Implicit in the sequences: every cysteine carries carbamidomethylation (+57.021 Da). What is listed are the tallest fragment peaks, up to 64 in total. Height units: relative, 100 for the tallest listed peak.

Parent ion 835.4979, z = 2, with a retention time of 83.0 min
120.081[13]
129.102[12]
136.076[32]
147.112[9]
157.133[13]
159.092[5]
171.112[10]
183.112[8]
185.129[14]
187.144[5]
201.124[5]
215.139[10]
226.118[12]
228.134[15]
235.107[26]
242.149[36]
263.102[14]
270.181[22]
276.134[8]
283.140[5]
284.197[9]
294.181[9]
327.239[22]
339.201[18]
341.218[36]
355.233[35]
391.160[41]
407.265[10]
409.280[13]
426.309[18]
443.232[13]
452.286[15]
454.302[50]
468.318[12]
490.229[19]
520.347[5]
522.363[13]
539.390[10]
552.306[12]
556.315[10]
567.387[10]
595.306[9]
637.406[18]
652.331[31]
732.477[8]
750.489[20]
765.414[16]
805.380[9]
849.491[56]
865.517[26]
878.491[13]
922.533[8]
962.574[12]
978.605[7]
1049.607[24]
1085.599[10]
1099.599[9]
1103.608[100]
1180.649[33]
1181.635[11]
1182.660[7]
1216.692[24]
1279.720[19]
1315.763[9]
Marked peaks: 595.306 is y5; 652.331 is y6 +G; 765.414 is y7 +L; 878.491 is y8 +L; 1103.608 is y10 +PQ; 552.306 is y10(2+); 1216.692 is y11 +L; 1315.763 is y12 +V; 185.129 is b2 +AI; 242.149 is b3 +G; 355.233 is b4 +L; 454.302 is b5 +V; 567.387 is b6 +L; 1085.599 is y10-H2O; 157.133 is a2; 327.239 is a4; 426.309 is a5; 539.390 is a6; 270.181 is int GLV; 284.197 is int IGL; 339.201 is int LPQ; 452.286 is int LPQL; 637.406 is int PQLLGK; 136.076 is immonium Y
Candidates:
- AIGLVLPQLLGKLDGY (99%)
Modifications: none
Monoisotopic mass: 1668.9814 Da
Matched intensity: 48%
Cleavages seen: 9 of 15
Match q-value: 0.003
Observed mass: 1668.981 Da
Peptide ends: one end was not made by the enzyme
Order not fixed by the main ion series: A1-I2, P7-Q8, K12-Y16

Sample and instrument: Cleaved with trypsin. Fragmentation: HCD; instrument: Q Exactive.